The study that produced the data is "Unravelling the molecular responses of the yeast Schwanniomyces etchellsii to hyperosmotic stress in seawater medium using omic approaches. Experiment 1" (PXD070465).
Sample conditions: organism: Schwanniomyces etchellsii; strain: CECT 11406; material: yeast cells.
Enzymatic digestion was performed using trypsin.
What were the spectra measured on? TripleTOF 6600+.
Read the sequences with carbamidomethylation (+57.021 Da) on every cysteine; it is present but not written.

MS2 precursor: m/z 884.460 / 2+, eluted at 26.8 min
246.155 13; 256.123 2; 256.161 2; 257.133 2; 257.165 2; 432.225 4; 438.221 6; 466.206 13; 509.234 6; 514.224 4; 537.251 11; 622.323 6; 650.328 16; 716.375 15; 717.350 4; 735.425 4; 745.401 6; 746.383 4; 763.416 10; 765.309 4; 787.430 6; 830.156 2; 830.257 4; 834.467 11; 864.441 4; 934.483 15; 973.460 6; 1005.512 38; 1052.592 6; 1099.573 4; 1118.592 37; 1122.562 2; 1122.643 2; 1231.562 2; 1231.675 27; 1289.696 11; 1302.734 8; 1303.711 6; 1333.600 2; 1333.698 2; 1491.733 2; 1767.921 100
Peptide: VDNHALLAFAGLNADAR
Conf.: 0.99
PTMs: none
Elemental formula: C77H122N24O24
Calculated monoisotopic mass: 1766.9064 Da
Explained intensity: 78%
Precursor neutral mass: 1766.905 Da
Residues whose order the peaks leave open: V1-H4, F9-A10, G11-N13, A14-D15, A16-R17
Peaks accounted for:
mz,ion
246.155,y2
432.225,y4
466.206,b4
537.251,b5
650.328,b6
716.375,y7
735.425,a7
745.401,b7-H2O
746.383,b7-NH3
763.416,b7
834.467,b8
934.483,y9
1005.512,y10
1118.592,y11
1231.675,y12
1302.734,y13
1767.921,precursor